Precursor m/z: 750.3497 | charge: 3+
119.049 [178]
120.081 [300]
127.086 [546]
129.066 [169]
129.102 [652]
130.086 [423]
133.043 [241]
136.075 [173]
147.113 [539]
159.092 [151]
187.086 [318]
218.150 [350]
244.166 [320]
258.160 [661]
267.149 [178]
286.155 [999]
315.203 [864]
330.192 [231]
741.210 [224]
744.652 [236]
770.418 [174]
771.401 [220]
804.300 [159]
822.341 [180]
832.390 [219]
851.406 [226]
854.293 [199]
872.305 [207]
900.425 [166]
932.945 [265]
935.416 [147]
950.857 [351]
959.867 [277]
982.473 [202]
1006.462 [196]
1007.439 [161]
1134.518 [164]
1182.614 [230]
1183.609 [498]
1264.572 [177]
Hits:
1) NQISIEDDTNIALC[Carbamidomethyl]EDTAAR (confidence 0.60)
Explained peaks: y7 822.34, y8 935.42, y9 1006.46, imm C(cam) 133.04

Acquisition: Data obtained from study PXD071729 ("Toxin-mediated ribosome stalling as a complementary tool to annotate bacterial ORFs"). The sample under study is from Mycobacterium tuberculosis H37Rv. Digestion protease: trypsin. What were the spectra measured on? Orbitrap Eclipse.